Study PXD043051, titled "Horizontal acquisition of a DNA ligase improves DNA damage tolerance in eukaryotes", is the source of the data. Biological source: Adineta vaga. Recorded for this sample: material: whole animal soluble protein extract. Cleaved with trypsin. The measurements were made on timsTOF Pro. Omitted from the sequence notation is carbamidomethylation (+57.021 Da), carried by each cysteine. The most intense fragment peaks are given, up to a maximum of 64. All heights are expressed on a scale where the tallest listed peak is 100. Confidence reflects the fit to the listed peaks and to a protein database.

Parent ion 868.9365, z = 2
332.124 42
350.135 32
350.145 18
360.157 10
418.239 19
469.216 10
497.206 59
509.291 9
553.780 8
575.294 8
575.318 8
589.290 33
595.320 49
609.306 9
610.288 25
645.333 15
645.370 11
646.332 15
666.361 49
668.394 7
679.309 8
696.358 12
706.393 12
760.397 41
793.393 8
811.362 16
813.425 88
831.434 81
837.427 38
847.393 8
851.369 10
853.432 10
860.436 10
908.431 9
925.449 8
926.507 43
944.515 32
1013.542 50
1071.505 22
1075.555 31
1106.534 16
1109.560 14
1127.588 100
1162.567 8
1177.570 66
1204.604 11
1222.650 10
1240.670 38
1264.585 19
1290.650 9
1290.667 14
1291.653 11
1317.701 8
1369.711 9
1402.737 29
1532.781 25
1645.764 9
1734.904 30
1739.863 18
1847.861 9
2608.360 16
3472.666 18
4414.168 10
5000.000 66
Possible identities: {"DSFFINSLFASSFVR": "moderate", "DSFFLNSLFASAYVR": "very low"}
Precursor neutral mass: 1735.858 Da
Annotation (best match): b3-H2O at 332.124, b3 at 350.135, b4 at 497.206, y5 at 595.320, b5 at 610.288, y6 at 666.361, b7 at 811.362, y7 at 813.425, y8 at 926.507, y9 at 1013.542, y10 at 1127.588, y11-H2O at 1222.650, y11 at 1240.670